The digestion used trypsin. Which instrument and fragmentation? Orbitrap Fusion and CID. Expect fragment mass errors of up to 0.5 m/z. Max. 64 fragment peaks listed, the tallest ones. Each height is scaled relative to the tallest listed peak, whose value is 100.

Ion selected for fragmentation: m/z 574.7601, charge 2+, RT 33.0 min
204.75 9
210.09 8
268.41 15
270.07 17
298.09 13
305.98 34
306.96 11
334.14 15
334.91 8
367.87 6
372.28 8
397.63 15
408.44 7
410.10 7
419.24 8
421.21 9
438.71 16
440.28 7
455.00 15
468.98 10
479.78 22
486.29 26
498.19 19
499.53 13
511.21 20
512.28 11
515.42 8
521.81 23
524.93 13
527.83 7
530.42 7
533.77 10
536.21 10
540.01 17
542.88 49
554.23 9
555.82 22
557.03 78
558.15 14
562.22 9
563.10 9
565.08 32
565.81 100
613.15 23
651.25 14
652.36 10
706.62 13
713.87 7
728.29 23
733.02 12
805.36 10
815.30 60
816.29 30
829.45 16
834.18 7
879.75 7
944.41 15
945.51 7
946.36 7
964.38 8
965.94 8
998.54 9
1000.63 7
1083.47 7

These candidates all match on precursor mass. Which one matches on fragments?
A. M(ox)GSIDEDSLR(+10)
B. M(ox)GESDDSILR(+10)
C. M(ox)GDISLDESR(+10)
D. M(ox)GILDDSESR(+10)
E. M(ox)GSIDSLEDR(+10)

Select B (M(ox)GESDDSILR(+10)).

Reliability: 99%
Ion assignments:
mz,ion
565.81,precursor-H2O++
815.30,y7
305.98,a3
816.29,y7 M+1
613.15,y5
728.29,y6
498.19,y4
944.41,y8
334.14,b3
651.25,b6
298.09,y2
536.21,b5
421.21,b4
204.75,b2
964.38,b9
408.44,y7++
946.36,b9-H2O
834.18,b8-NH3
945.51,y8 M+1